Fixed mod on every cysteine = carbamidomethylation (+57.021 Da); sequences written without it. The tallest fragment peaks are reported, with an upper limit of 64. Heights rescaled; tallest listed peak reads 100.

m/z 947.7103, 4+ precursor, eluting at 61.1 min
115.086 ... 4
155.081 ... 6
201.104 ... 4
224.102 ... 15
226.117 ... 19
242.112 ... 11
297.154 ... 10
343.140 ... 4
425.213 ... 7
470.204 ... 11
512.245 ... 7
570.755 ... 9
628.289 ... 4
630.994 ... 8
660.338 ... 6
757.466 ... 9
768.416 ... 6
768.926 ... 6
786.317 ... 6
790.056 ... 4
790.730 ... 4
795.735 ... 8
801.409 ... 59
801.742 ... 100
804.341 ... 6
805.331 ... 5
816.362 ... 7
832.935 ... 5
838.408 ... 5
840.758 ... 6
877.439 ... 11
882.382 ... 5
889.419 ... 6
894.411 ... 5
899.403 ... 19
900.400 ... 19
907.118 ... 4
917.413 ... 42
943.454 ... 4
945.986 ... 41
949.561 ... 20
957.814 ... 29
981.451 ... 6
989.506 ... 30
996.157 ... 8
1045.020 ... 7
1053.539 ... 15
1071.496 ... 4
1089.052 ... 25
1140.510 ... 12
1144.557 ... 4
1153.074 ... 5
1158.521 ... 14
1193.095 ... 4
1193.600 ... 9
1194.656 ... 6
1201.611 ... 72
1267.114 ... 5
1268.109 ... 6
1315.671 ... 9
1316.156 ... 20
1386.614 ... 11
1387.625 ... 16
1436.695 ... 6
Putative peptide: TPMNSSWLPGSPMPQAQSPEEGQRPPAGDKLANGVR, probable
Molecular formula: C161H255N49O53S2
Calculated mass: 3786.8206 Da
Mass error: -2.3 ppm
Backbone bonds with an ion: 15 of 35
From protein: PH and SEC7 domain-containing protein 4 (PSD4, Q8NDX1)
Protein positions: 548-583
Protein's organism: Homo sapiens
Identified fragments: y7 = 757.466, y12 = 1194.656, y15²⁺ = 768.416, y16²⁺ = 832.935, y18²⁺ = 945.986, y18³⁺ = 630.994, y19²⁺ = 989.506, y20²⁺ = 1053.539, y21²⁺ = 1089.052, y22²⁺ = 1153.074, y23²⁺ = 1201.611, y23³⁺ = 801.409, y24²⁺ = 1267.114, y25²⁺ = 1315.671, y25³⁺ = 877.439, y28³⁺ = 957.814, b7 = 804.341, b8 = 917.413, b10 = 1071.496, b11 = 1158.521, b13 = 1386.614, y20-NH3²⁺ = 1045.020, y22-NH3²⁺ = 1144.557, y23-NH3²⁺ = 1193.095, b7-H2O = 786.317, b8-H2O = 899.403, b8-NH3 = 900.400, b11-H2O = 1140.510, a8 = 889.419, prec-NH3⁴⁺ = 943.454, internal-PG = 155.081, internal-PGS-H2O = 224.102, internal-PQ = 226.117, internal-PGS = 242.112, internal-PQA = 297.154, internal-PMN = 343.140, internal-PQAQ = 425.213, internal-PGSPM = 470.204, internal-PQAQS = 512.245, y23³⁺+i = 801.742, y23-NH3²⁺+i = 1193.600, b13+i = 1387.625

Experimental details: Origin (species): Homo sapiens. Conditions of this sample: extract: whole proteome; method: triplex SILAC (light/medium/heavy), basic reversed-phase fractionation, Q Exactive; silac mix: light lenalidomide 1 uM, medium lenalidomide 10 uM, heavy DMSO; fraction: 12. The peptides result from digestion with trypsin. Fragmentation method: HCD.